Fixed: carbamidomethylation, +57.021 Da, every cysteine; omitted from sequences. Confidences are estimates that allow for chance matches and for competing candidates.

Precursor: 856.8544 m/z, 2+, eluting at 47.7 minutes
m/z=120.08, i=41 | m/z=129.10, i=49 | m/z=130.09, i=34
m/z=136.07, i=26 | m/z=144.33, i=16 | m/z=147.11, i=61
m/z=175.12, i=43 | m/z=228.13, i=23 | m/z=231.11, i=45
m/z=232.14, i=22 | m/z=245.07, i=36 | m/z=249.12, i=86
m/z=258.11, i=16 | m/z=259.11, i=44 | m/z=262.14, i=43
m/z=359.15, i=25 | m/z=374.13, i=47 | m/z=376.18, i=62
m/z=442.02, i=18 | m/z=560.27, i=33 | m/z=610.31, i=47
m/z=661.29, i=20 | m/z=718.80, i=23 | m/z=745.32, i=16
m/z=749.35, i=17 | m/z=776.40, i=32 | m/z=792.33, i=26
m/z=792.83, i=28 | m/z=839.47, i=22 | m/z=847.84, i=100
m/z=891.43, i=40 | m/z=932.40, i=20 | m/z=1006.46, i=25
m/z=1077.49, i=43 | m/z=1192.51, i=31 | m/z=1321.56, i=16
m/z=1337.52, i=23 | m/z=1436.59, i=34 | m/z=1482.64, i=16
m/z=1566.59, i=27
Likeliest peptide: EFDEDADDRMINDK
Assignment confidence: 99%
PTMs: none | Error: -3.1 ppm | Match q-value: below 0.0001 | From protein: Septin 9b (SEPTIN9, A0A671V9H4) | Species: Sparus aurata | Measured neutral mass: 1711.694 Da | Order taken from the database: R9-I11
Matched peaks:
mz,ion
120.08,immonium F
129.10,y1-H2O
130.09,y1-NH3
147.11,y1
228.13,int. IN
245.07,int. DE
249.12,a2
259.11,b2-H2O
262.14,y2
359.15,y3-NH3
374.13,b3-H2O
376.18,y3
661.29,y11 2+
718.80,y12 2+
776.40,y6
792.33,y13 2+
792.83,y13 2+ isotope
847.84,parent-H2O 2+
891.43,y7
1006.46,y8
1077.49,y9
1192.51,y10
1321.56,y11
1337.52,b11
1436.59,y12
1566.59,b13

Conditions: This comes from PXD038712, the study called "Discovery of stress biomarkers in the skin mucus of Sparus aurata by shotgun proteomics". The origin of the sample is Sparus aurata. Protease: trypsin. MS used: Q Exactive.